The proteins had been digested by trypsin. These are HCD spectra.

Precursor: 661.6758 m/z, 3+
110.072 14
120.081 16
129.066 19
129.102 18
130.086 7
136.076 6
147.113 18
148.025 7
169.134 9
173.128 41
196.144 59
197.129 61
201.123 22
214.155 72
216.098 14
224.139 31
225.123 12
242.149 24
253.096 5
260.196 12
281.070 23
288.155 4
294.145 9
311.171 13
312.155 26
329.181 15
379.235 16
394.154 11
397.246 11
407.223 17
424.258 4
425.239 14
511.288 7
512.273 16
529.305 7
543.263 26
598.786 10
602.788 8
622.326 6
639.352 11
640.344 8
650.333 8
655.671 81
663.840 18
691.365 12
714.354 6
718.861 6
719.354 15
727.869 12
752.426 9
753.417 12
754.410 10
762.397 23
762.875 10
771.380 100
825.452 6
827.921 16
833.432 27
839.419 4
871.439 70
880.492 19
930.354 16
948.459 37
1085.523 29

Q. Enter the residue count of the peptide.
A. 17 residues in total.

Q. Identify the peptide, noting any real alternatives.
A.
1. QISLSQLQHDAAHM[+15.9949]FIK	99%

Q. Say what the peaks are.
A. y1 = 147.113 | y2 = 260.196 | y5 = 691.365 | y6 = 762.397 | y7 = 833.432 | y8 = 948.459 | y9 = 1085.523 | y9^2 = 543.263 | y11^2 = 663.840 | y12^2 = 727.869 | y13^2 = 771.380 | y14^2 = 827.921 | y15^2 = 871.439 | b2 = 242.149 | b3 = 329.181 | b5 = 529.305 | y1-H2O = 129.102 | y1-NH3 = 130.086 | y10-NH3^2 = 598.786 | y12-H2O^2 = 718.861 | y12-NH3^2 = 719.354 | y13-NH3^2 = 762.875 | b2-H2O = 224.139 | b2-NH3 = 225.123 | b3-H2O = 311.171 | b3-NH3 = 312.155 | b4-H2O = 424.258 | b4-NH3 = 425.239 | b5-H2O = 511.288 | b5-NH3 = 512.273 | b6-H2O = 639.352 | b7-H2O = 752.426 | b7-NH3 = 753.417 | b8-H2O = 880.492 | a2 = 214.155 | precursor-CH4SO^3 = 640.344 | precursor-H2O^3 = 655.671 | internal-IS-CO = 173.128 | internal-IS = 201.123 | internal-SQ = 216.098 | internal-SLS = 288.155 | imm. H = 110.072 | imm. F = 120.081

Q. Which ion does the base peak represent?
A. The peak at m/z 771.380 is y13^2: the last 13 residues (SQLQHDAAHMFIK), charge 2+.